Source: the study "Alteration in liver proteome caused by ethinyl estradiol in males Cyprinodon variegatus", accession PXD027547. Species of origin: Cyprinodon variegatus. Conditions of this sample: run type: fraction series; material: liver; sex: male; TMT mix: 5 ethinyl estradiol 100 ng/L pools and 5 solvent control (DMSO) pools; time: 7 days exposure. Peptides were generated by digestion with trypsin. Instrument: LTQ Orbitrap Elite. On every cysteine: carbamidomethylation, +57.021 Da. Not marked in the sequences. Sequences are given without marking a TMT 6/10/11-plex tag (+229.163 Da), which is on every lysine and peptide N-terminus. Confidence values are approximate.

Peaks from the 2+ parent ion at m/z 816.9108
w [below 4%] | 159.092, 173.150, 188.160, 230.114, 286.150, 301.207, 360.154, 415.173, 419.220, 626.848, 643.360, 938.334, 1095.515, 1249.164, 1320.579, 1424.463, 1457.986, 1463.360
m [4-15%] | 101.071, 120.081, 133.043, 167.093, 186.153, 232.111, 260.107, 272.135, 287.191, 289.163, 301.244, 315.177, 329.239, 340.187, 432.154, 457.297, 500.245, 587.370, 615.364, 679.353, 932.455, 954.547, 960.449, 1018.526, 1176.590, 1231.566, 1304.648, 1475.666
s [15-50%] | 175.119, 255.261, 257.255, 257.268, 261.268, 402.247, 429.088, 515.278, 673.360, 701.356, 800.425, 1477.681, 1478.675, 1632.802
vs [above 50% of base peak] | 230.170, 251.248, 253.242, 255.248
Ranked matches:
* GGGGGWVCVGDINR [99%]
Modified residues: only the fixed ones
Formula: C66[13C]4H110N21[15N]O21S
Calculated mass: 1631.8041 Da
Mass error: +1.8 ppm
Protein: Deoxyribonuclease-2-alpha (A0A3Q2EH83)
Position in protein: 325-338
Organism: Cyprinodon variegatus
Order taken from the database: V9-D11
Fragment annotation: {"133.04": "imm C(cam)", "159.09": "imm W", "175.12": "y1", "230.17": "cleaved tag", "272.14": "y2-NH3", "287.19": "b1", "289.16": "y2", "402.25": "y3", "432.15": "int CVGD", "500.25": "y4-NH3", "515.28": "b5", "673.36": "y6", "701.36": "b6", "800.43": "b7", "932.46": "y8", "960.45": "b8", "1231.57": "b11", "1632.80": "precursor"}